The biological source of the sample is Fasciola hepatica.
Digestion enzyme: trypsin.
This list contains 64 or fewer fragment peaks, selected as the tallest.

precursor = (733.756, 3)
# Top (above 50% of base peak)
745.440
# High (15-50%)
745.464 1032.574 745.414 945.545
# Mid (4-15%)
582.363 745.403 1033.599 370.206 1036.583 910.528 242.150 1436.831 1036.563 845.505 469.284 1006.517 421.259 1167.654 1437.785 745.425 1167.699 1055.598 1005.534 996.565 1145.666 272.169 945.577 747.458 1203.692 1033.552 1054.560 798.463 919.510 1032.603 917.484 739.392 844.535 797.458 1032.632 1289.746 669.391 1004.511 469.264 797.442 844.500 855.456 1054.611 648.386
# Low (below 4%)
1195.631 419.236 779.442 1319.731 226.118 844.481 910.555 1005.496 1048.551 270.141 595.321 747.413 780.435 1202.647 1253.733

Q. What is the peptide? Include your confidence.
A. IQQVLSQISGISTVPQVFVR - 99%

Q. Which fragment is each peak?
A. PQ internal 226.12 | b2+ 242.15 | b3+ 370.21 | y3+ 421.26 | b4+ 469.28 | b5+ 582.36 | y5+ 648.39 | b6+ 669.39 | y6+ 745.44 | b7-H2O+ 779.44 | b7-NH3+ 780.44 | b7+ 797.46 | y7+ 844.50 | b8+ 910.53 | y8+ 945.55 | y9+ 1032.57 | b10-H2O+ 1036.58 | y10+ 1145.67 | b11+ 1167.65 | y12+ 1289.75 | b14-H2O+ 1436.83 | b14-NH3+ 1437.79

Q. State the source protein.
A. thioredoxin-disulfide reductase (NADPH) (tgr, A8E0R8), residues 60 to 79; the same sequence is also encoded elsewhere (other genes: 1).

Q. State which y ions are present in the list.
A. y3, y5, y6, y7, y8, y9, y10 and y12.

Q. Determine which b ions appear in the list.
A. b2, b3, b4, b5, b6, b7, b8 and b11.

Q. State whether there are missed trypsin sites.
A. No missed cleavages.